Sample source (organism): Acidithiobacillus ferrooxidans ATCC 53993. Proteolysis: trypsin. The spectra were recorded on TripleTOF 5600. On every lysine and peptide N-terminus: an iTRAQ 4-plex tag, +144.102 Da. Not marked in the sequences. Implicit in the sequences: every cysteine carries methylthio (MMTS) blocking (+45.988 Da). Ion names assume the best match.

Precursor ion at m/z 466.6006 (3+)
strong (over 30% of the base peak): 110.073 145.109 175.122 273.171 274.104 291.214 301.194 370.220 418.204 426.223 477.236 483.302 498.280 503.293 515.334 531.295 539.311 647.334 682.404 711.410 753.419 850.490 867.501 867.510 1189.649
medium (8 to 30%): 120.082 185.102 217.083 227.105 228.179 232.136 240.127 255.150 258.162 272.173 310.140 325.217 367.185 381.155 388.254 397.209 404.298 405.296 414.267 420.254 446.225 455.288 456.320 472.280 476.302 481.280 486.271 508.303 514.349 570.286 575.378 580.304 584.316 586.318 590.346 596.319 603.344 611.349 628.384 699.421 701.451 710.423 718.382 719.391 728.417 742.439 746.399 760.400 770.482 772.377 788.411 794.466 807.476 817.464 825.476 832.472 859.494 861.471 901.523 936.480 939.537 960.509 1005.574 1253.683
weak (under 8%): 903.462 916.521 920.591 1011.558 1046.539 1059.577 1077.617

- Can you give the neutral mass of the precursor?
  Evaluating 3 × (m/z − 1.00728) gives 1396.780 Da.

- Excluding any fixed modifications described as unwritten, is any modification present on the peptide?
  No, none.

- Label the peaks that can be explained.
  175.122 (y1 +R), 272.173 (y2 +P), 628.384 (y5 +LSR), 699.421 (y6 +A), 867.510 (y8 +PA), 418.204 (b3 +SEG), 531.295 (b4 +I), 498.280 (y4-NH3), 682.404 (y6-NH3), 850.490 (y8-NH3), 603.344 (b11-H2O^2), 503.293 (a4), 145.109 (whole tag)

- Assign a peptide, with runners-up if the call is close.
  {"SEGIPAALSRPR": "98%"}

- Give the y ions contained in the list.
  y1, y2, y5, y6 and y8.

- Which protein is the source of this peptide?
  DNA polymerase III subunit epsilon (dnaQ, A0A2W1K6Z8), residues 198 to 209.

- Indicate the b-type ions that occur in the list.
  b3 and b4.

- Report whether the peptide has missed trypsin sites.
  No site was missed.